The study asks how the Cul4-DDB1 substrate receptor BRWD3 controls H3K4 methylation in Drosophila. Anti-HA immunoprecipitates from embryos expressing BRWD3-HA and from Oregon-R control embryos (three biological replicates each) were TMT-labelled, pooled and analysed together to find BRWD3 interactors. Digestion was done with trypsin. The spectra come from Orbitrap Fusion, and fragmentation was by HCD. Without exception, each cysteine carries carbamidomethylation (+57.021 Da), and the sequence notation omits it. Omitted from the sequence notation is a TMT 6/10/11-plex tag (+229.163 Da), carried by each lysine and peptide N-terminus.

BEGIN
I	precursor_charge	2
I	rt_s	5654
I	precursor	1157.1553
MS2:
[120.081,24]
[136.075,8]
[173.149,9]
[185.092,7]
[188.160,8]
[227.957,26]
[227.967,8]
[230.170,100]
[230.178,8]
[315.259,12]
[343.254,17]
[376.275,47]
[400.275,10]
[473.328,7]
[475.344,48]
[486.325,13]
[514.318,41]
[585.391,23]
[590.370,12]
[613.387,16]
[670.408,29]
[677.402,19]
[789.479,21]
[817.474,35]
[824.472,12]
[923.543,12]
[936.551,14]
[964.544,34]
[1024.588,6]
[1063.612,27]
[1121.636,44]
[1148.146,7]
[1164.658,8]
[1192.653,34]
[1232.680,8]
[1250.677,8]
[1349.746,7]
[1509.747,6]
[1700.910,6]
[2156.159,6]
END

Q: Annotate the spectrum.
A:
mz,ion
376.275,y1
475.344,y2
590.370,y3
677.402,y4
824.472,y5
923.543,y6
1024.588,y7
1121.636,y8
1250.677,y9
1349.746,y10
1700.910,y13
343.254,b1
400.275,b2
514.318,b3
613.387,b4
670.408,b5
817.474,b6
964.544,b7
1063.612,b8
1192.653,b9
1232.680,y9-18
315.259,a1
486.325,a3
585.391,a4
789.479,a6
936.551,a7
1164.658,a9
1148.146,precursor-18^2
120.081,imm. F
230.170,cleaved tag

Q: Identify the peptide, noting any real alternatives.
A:
  IGNVGFFVEPTVFSDVK - 90%

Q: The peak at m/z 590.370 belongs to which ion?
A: The peak at m/z 590.370 is the ion y3, which here means the last 3 residues (DVK), charge 1+.

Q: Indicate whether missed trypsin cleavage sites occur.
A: No.

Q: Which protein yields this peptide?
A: Uncharacterized protein, isoform B (CT19744, A0A0B4K6I6), residues 386 to 402; number of other genes with the same peptide: 2.

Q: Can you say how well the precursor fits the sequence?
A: The theoretical value, m/z 1157.1484, yields a relative error of +6.0 ppm.